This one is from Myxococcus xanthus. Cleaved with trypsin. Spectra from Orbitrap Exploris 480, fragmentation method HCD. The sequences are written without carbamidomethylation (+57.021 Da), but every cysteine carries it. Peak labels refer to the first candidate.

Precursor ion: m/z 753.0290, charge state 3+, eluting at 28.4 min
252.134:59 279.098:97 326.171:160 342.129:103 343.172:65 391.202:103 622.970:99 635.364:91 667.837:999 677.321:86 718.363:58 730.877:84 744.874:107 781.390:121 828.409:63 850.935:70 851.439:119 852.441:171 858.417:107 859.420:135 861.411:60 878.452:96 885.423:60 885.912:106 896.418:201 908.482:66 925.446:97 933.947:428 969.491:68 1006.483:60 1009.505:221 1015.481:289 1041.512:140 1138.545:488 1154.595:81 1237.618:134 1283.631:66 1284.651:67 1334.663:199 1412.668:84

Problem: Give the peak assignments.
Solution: 342.129 internal-PDE; 391.202 b3; 622.970 y15+++; 635.364 y5; 677.321 y16+++; 878.452 y7; 885.423 y14++; 933.947 y15++; 1006.483 y16-H2O++; 1015.481 y16++; 1041.512 y8; 1154.595 y9; 1283.631 y10

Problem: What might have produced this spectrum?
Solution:
1. NIYPDELEELYQDHTHIK (almost certain)
Likely also present: ATPVELDFMQVEK, 2+, precursor 753.88. Ions: 781.390 y6; 896.418 y7; 1009.505 y8; 1138.545 y9; 1237.618 y10; 1334.663 y11